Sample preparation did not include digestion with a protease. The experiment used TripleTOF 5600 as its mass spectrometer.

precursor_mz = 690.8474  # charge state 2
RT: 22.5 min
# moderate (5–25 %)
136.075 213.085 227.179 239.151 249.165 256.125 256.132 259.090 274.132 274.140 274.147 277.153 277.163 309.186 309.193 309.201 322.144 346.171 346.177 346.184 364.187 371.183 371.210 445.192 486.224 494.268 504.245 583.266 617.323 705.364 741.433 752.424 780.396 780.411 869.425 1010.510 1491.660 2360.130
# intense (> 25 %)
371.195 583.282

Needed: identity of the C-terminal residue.
Residue: threonine (T).

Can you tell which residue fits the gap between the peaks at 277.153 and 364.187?
Spacing 87.034 -> serine (S), residue mass 87.032.

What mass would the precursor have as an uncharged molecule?
Result 1379.680 Da; calc: (m/z − 1.00728) × 2.

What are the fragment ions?
136.075 Imm-Y
213.085 internal PD
249.165 a2+
256.132 y3-H2O+
274.140 y3+
277.153 b2+
322.144 internal TGY
346.177 b3-H2O+
364.187 b3+
371.195 y4+
486.224 y5+
583.266 y6+
617.323 b6-H2O+
780.396 b7-H2O+
1010.510 b9+

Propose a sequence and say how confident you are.
LYSITGYPDPPGT (prob. 99%)